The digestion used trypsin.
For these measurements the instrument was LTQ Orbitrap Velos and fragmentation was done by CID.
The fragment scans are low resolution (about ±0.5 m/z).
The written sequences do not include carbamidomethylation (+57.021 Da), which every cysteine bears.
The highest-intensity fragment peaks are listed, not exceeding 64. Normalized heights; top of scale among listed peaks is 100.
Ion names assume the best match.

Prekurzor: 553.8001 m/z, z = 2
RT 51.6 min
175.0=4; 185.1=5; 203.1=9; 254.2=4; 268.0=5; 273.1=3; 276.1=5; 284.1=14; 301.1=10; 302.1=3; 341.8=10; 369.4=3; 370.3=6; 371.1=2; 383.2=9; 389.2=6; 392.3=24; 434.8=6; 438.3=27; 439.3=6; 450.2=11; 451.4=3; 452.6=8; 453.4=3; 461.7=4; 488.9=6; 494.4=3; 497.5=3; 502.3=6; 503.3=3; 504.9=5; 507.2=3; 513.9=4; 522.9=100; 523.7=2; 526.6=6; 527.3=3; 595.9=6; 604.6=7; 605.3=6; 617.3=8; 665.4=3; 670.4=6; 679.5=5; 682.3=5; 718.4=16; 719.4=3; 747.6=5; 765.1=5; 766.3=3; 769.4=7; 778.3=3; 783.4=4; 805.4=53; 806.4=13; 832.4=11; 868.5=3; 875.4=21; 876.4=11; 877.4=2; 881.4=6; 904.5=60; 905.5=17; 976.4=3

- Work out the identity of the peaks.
  904.5 is y8; 805.4 is y7; 905.5 is y8 iso1; 718.4 is y6; 284.1 is b3-H2O; 806.4 is y7 iso1; 203.1 is b2; 617.3 is y5; 502.3 is y4; 605.3 is b6; 185.1 is b2-H2O; 276.1 is y2; 175.0 is a2; 719.4 is y6 iso1

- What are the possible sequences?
  TTVSTDILEK (0.99)

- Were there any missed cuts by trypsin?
  None.